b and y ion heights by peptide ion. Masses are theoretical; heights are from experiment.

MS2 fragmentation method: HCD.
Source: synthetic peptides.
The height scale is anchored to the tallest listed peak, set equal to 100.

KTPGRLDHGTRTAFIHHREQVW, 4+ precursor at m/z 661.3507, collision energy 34
205.0972	39	y1
230.1499	6	b2
427.7170	8	y6++
496.2465	10	y7++
625.6556	36	y15+++
661.8412	40	y10++
717.3679	8	y5
737.7263	13	b19+++
768.4363	40	b7
769.9130	17	b14++
780.4125	33	b20+++
805.0844	100	y20+++
813.4352	25	b21+++
826.4550	17	b15++
838.7669	26	y21+++
854.4268	28	y6
869.4503	7	y14++
894.9844	13	b16++
937.9797	13	y15++
991.4857	8	y7

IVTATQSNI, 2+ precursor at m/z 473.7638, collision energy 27
132.1019	94	y1
213.1598	100	b2
246.1448	37	y2
314.2074	28	b3
333.1768	23	y3
486.2922	25	b5
614.3508	18	b6
734.3679	19	y7
815.4258	23	b8

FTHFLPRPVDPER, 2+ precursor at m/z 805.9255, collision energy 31
175.1190	17	y1
386.1823	5	b3
401.2143	100	y3
533.2507	4	b4
646.3348	4	b5
681.8675	2	y11++
712.3624	2	y6
732.3913	2	y12++
899.4886	2	b7
1210.6367	76	b10
1436.7321	4	b12

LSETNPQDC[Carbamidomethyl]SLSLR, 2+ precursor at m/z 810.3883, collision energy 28
175.1190	4	y1
201.1234	5	b2
288.2030	4	y2
330.1660	4	b3
375.2350	11	y3
431.2137	5	b4
488.3191	3	y4
489.7373	1	y8++
538.2637	31	y9++
545.2566	11	b5
575.3511	5	y5
595.2852	6	y10++
642.3093	1	b6
645.8090	2	y11++
710.3303	2	y12++
735.3818	11	y6
753.8463	1	y13++
770.3679	1	b7
850.4088	11	y7
885.3948	1	b8
978.4673	7	y8
1045.4255	1	b9
1075.5200	100	y9
1132.4575	1	b10
1189.5630	16	y10
1245.5416	1	b11
1290.6107	8	y11
1332.5736	1	b12
1419.6533	1	y12
1506.6853	1	y13

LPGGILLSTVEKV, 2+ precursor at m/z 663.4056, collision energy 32
118.0863	1	y1
211.1441	11	b2
246.1812	28	y2
268.1656	4	b3
325.1870	36	b4
375.2238	13	y3
438.2711	33	b5
474.2922	5	y4
551.3552	23	b6
575.3399	7	y5
604.8661	1	b12++
606.8635	100	y12++
662.3719	21	y6
664.4392	6	b7
751.4713	1	b8
775.4560	19	y7
852.5189	3	b9
888.5400	26	y8
951.5873	3	b10
1001.6241	4	y9
1058.6456	7	y10
1080.6299	6	b11
1115.6670	28	y11
1212.7198	8	y12

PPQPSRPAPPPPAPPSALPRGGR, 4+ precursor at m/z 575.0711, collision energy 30
175.1190	4	y1
195.1128	7	b2
323.1714	8	b3
380.7086	3	b7++
392.5596	6	y12+++
416.2272	17	b8++
420.2242	3	b4
424.9106	21	y13+++
455.7645	4	y9++
457.2615	29	y14+++
464.7536	29	b9++
489.6124	17	y15+++
504.2909	28	y10++
507.2562	4	b5
513.2800	20	b10++
513.2914	20	y16+++
539.8094	8	y11++
542.3157	6	y5
561.8063	8	b11++
588.3358	69	y12++
626.6868	8	y19+++
636.8622	51	y13++
645.8513	18	b13++
659.0377	100	y20+++
685.3886	31	y14++
701.7239	51	y21+++
733.9150	5	y15++
734.0748	48	y22+++
760.4100	6	b7
831.4471	6	b8
928.4999	11	b9

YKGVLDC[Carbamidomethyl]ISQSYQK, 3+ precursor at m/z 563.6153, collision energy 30
147.1128	11	y1
275.1714	8	y2
292.1656	6	b2
338.6869	4	b6++
370.6823	4	y6++
418.7022	6	b7++
438.2347	10	y3
448.2554	4	b4
507.2397	1	y8++
518.7603	1	b9++
525.2667	25	y4
561.3395	6	b5
653.3253	12	y5
676.3665	16	b6
740.3574	100	y6
836.3971	39	b7
853.4414	15	y7
949.4811	7	b8
1013.4720	4	y8
1036.5132	2	b9
1128.4990	1	y9

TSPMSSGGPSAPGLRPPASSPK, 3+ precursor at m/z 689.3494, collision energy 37
147.1128	19	y1
189.0870	12	b2
244.1656	64	y2
286.1397	3	b3
331.1976	13	y3
418.2296	6	y4
553.8195	30	y11++
586.3195	3	y6
589.3380	10	y12++
632.8541	5	y13++
681.3804	34	y14++
683.3723	20	y7
709.8912	18	y15++
738.4019	28	y16++
781.9179	27	y17++
825.4339	58	y18++
839.4734	8	y8
890.9542	19	y19++
939.4805	7	y20++
952.5574	3	y9
1009.5789	9	y10
1106.6317	100	y11
1177.6688	12	y12
1264.7008	7	y13
1361.7535	9	y14

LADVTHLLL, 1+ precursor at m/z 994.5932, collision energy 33
300.1554	19	b3
495.3289	20	y4
637.3304	62	b6
750.4145	100	b7
863.4985	23	b8

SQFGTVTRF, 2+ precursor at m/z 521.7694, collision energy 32
166.0863	1	y1
216.0979	62	b2
322.1874	3	y2
363.1663	4	b3
414.2242	1	y7++
420.1878	1	b4
423.2350	9	y3
522.3035	12	y4
623.3511	11	y5
680.3726	60	y6
827.4410	100	y7

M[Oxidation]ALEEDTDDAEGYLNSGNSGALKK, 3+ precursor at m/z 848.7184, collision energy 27
147.1128	10	y1
219.0798	91	b2
275.2078	10	y2
332.1638	100	b3
388.2918	6	y3
431.2431	4	y9++
461.2065	28	b4
488.2645	7	y10++
516.3504	4	y5
544.8066	16	y11++
590.2490	8	b5
603.3824	6	y6
626.3383	7	y12++
654.8489	15	y13++
705.2760	5	b6
717.4254	4	y7
719.3702	11	y14++
754.8888	19	y15++
774.4468	15	y8
806.3237	3	b7
812.4023	18	y16++
861.4789	29	y9
869.9158	11	y17++
920.4396	27	y18++
975.5218	46	y10
977.9531	47	y19++
1036.3776	10	b9
1042.4744	73	y20++
1088.6058	25	y11
1106.9956	99	y21++
1163.5377	54	y22++
1199.0563	11	y23++
1236.4573	3	b11
1251.6692	9	y12
1293.4788	10	b12
1308.6907	25	y13
1437.7333	8	y14
1508.7704	6	y15

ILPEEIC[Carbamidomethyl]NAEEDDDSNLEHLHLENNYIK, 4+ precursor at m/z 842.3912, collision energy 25
147.1128	4	y1
227.1754	42	b2
453.2708	4	b4
546.2863	3	y13+++
575.2969	5	y14+++
582.3134	4	b5
640.8409	5	y10++
651.9816	4	y16+++
690.3239	4	y17+++
695.3974	7	b6
705.3622	10	y11++
733.3381	10	y18+++
776.3522	4	y19+++
780.3887	4	y6
800.0313	5	y20+++
818.9257	9	y13++
862.4418	21	y14++
891.3892	10	y22+++
893.4727	5	y7
919.9552	16	y15++
929.0839	4	y23+++
969.4710	4	b8
977.4687	26	y16++
1030.5316	5	y8
1034.9822	39	y17++
1036.4561	5	b26+++
1047.4631	100	y26+++
1099.5034	42	y18++
1164.0248	19	y19++
1199.5433	6	y20++
1256.5648	4	y21++
1336.5801	4	y22++